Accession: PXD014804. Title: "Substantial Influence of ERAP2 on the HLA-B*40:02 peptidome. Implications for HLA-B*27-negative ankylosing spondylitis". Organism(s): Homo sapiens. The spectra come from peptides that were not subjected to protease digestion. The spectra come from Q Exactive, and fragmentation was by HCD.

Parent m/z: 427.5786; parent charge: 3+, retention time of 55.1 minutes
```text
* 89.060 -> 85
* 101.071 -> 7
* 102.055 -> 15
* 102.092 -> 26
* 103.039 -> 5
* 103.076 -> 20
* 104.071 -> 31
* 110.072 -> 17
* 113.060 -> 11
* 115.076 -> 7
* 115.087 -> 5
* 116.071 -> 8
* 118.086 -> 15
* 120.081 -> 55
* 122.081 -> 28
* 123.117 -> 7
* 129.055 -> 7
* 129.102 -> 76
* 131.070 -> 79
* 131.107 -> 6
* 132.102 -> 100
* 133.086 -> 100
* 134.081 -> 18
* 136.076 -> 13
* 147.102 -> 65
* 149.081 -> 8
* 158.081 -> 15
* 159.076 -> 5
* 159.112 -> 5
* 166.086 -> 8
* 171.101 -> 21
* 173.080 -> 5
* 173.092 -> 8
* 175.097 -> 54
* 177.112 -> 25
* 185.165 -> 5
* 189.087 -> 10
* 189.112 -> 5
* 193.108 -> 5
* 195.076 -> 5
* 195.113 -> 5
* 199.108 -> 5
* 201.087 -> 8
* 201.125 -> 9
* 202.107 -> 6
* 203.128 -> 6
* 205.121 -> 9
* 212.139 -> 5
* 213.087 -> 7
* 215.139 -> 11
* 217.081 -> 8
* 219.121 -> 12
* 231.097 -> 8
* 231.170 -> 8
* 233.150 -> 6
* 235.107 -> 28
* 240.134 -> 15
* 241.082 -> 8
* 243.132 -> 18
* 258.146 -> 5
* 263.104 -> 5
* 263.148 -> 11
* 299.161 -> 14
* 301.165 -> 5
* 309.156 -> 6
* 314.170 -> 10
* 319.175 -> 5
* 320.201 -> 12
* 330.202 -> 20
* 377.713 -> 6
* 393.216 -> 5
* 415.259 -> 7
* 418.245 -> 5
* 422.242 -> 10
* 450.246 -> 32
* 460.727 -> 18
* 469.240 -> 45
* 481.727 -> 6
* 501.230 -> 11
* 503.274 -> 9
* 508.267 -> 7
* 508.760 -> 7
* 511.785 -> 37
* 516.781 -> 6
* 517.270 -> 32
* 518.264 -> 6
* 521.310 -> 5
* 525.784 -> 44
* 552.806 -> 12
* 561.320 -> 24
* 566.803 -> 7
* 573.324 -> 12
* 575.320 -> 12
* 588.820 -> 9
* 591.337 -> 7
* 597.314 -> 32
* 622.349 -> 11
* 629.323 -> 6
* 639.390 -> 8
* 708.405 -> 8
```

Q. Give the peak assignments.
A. 101.071 immonium Q, 102.055 immonium E, 132.102 y1, 231.170 y2, 240.134 b2-H2O, 258.146 b2, 460.727 b8-NH3(2+), 469.240 b8(2+), 501.230 b4, 516.781 b9-H2O(2+), 517.270 b9-NH3(2+), 525.784 b9(2+), 566.803 b10-NH3(2+), 575.320 b10(2+), 629.323 b5

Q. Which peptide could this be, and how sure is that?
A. KEQDKPPNLVL
Match confidence: almost certain, 99%